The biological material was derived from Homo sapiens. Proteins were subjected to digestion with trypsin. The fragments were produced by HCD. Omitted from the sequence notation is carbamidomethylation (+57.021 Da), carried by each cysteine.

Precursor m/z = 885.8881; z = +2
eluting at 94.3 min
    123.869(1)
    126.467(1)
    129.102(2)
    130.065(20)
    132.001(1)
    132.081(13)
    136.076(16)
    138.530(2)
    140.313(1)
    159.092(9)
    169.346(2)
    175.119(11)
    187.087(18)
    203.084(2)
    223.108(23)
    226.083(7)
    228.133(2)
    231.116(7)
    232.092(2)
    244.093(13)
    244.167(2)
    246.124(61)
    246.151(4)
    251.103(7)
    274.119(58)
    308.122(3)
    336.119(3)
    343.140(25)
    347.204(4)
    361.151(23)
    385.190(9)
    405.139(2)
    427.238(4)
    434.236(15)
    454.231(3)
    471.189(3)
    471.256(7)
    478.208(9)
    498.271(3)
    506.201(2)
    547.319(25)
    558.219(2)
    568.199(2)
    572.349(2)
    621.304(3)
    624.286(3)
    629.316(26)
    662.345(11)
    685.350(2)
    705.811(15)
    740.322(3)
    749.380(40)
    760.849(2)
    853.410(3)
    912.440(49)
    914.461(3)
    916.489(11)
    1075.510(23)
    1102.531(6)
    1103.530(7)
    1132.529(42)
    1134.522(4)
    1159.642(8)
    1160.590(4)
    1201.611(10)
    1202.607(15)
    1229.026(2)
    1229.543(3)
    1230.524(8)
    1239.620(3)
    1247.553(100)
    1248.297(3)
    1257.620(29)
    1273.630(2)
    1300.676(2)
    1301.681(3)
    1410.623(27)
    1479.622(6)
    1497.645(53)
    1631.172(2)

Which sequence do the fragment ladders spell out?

A neutral mass of 1769.762 Da follows from the precursor at m/z 885.8881 with charge 2+.

Here is the y series, read from the C-terminus and starting from water plus a proton (19.018):
y1 175.119: +156.101 = R
y3 347.204: +172.085 = possibly A + T
y4 434.236: +87.032 = S
y5 547.319: +113.083 = L/I
y6 662.345: +115.026 = D
y7 749.380: +87.035 = S
y8 912.440: +163.060 = Y
y9 1075.510: +163.070 = Y
y10 1132.529: +57.019 = G
y11 1247.553: +115.024 = perhaps D
y12 1410.623: +163.070 = Y
y13 1497.645: +87.022 = S
Difference between MH+ and the last y ion: 273.12 = possibly C(+57.02) + L/I, or S + W

The b-ion series, read from the N-terminus, with a start of 1.007 (one proton):
b2 274.119: +273.112 = possibly C(+57.02) + L/I, or S + W
b3 361.151: +87.032 = S

Combined: {273.112}SY{115.024}GYYSDLS{172.085}R. These steps give only the mass of each gap. L = Leu or Ile.

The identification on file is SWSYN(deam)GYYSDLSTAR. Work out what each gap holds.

Gap 273.112 -> SW (273.111)
Gap 115.024 -> N(deam) (115.027)
Gap 172.085 -> TA (172.085)
Calculated mass 1769.753 Da; observed 1769.762 Da.

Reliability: secure
Annotated peaks: {"immonium Y": 136.076, "immonium W": 159.092, "y1": 175.119, "int SY-CO": 223.108, "a2": 246.124, "int SY": 251.103, "b2": 274.119, "int YN(deam)G": 336.119, "b3-H2O": 343.140, "y3": 347.204, "b3": 361.151, "y4": 434.236, "int GYYS": 471.189, "b4-H2O": 506.201, "y5": 547.319, "y11^2": 624.286, "y6": 662.345, "y12^2": 705.811, "y13-H2O^2": 740.322, "y7": 749.380, "y8": 912.440, "y9": 1075.510, "y10": 1132.529, "y11-H2O": 1229.543, "y11-NH3": 1230.524, "y11": 1247.553, "y12": 1410.623, "y13-H2O": 1479.622, "y13": 1497.645}